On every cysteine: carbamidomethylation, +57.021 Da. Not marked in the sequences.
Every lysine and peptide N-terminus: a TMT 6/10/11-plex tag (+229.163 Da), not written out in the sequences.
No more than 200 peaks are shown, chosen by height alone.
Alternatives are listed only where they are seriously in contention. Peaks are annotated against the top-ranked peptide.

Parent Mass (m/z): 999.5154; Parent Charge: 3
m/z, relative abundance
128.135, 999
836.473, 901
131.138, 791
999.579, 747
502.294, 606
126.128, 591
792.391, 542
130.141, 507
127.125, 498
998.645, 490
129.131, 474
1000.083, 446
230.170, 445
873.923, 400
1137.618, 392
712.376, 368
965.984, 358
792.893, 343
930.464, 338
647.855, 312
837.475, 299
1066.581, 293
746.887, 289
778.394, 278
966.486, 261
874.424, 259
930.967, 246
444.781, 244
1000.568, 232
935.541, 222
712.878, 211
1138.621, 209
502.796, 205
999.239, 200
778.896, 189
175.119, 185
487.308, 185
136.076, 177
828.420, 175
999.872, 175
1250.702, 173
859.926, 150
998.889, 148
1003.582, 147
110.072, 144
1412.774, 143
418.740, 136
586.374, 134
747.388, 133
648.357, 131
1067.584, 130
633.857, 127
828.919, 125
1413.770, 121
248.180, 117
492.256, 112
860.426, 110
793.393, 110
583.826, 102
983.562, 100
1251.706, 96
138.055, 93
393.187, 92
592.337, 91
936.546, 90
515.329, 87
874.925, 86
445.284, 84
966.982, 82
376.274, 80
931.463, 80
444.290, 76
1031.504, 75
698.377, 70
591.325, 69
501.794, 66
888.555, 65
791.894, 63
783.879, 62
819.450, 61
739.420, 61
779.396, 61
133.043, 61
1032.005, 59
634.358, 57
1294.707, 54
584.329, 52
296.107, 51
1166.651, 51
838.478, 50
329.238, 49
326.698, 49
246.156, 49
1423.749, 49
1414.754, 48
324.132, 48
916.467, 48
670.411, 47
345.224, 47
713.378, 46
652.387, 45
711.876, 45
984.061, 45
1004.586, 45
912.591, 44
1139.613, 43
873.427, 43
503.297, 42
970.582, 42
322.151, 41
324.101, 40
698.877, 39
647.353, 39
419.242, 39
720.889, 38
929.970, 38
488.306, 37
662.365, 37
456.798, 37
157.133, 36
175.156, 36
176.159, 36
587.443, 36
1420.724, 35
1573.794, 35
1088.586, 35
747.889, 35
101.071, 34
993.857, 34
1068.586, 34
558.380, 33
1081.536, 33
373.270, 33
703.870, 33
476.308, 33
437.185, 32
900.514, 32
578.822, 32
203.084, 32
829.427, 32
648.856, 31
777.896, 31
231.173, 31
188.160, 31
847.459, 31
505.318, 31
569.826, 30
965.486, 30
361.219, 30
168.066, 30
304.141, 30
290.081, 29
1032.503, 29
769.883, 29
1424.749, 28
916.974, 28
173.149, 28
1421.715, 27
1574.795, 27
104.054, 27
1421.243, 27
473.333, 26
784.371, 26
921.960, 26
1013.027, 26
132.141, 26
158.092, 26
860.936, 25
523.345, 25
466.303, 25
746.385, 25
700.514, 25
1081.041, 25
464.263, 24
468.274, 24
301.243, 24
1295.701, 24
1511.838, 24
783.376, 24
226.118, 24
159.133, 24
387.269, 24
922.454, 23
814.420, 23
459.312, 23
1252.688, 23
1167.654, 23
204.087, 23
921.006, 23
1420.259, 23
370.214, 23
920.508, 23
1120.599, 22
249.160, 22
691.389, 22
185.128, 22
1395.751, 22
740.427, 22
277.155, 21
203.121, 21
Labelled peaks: y1 (175.12) | y2 (246.16) | y3 (345.22) | y4 (444.29) | y5 (515.33) | y6 (652.39) | y6^2+ (326.70) | y7 (739.42) | y7^2+ (370.21) | y8 (836.47) | y8^2+ (418.74) | y9 (935.54) | y9^2+ (468.27) | y10 (1066.58) | y11 (1137.62) | y12 (1250.70) | y14 (1573.79) | b3^2+ (387.27) | b4 (888.56) | b4^2+ (444.78) | b5 (1003.58) | b5^2+ (502.29) | b6 (1166.65) | b6^2+ (583.83) | b7 (1294.71) | b7^2+ (647.86) | b8 (1423.75) | b8^2+ (712.38) | b9^2+ (792.39) | b10^2+ (873.92) | b11^2+ (930.46) | b12^2+ (965.98) | b13^2+ (1031.50) | b14^2+ (1081.04) | y1-17 (158.09) | y8-17 (819.45) | y11-17 (1120.60) | y13-18 (1395.75) | y13-18^2+ (698.38) | y14-18^2+ (778.39) | b8-17^2+ (703.87) | b9-17^2+ (783.88) | b11-17^2+ (921.96) | internal LA-28 (157.13) | internal LA (185.13) | internal AM (203.08) | internal YL-28 (249.16) | internal YL (277.16) | internal EC (290.08) | internal CY-28 (296.11) | internal PSH-18 (304.14) | internal PSH (322.15) | internal CY (324.10) | internal PSHA (393.19) | internal CYL (437.19) | internal PSHAV (492.26) | internal PSHAVV (591.33) | imm. Q (101.07) | imm. M (104.05) | imm. H (110.07) | imm. C(cam) (133.04) | imm. Y (136.08) | cleaved tag (230.17) | tag reporter (126.13) | tag reporter (127.13) | tag reporter (128.14) | tag reporter (129.13) | tag reporter (130.14) | tag reporter (131.14) | tag reporter iso1 (132.14) | cleaved tag iso1 (231.17) | y8^2+ iso1 (419.24) | b4^2+ iso1 (445.28) | b5^2+ iso1 (502.80) | b5^2+ iso2 (503.30) | b6^2+ iso1 (584.33) | b7^2+ iso1 (648.36) | b7^2+ iso2 (648.86) | y13-18^2+ iso1 (698.88) | b8^2+ iso1 (712.88) | b8^2+ iso2 (713.38) | y7 iso1 (740.43) | y14-18^2+ iso1 (778.90) | y14-18^2+ iso2 (779.40) | b9^2+ iso1 (792.89) | b9^2+ iso2 (793.39) | y8 iso1 (837.48) | y8 iso2 (838.48) | b10^2+ iso1 (874.42) | b10^2+ iso2 (874.93) | b11^2+ iso1 (930.97) | b11^2+ iso2 (931.46) | y9 iso1 (936.55) | b12^2+ iso1 (966.49) | b12^2+ iso2 (966.98) | b5 iso1 (1004.59) | b13^2+ iso1 (1032.01) | b13^2+ iso2 (1032.50) | y10 iso1 (1067.58) | y10 iso2 (1068.59) | b14^2+ iso1 (1081.54) | y11 iso1 (1138.62) | b6 iso1 (1167.65) | y12 iso1 (1251.71) | b7 iso1 (1295.70) | b8 iso1 (1424.75) | y14 iso1 (1574.80)
Best hit: KSVDDYQECYLAMVPSHAVVAR (99%)
Mods: only the fixed ones; Calculated mass: 2995.5301 Da; Mass error: -1.9 ppm; Matched intensity: 70%; Bond coverage: 19 of 21; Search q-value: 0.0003; From protein: Serotransferrin (TF, Q29443); Position in protein: 256-277; Protein's organism: Bos taurus; Observed mass: 2995.524 Da

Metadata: Source species: Bos taurus. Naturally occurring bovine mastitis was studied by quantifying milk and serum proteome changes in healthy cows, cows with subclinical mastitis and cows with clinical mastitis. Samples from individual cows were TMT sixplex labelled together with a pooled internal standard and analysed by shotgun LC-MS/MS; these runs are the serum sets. The sample: material: serum. The enzyme used for digestion was trypsin. The mass spectrometer used for acquisition was Q Exactive.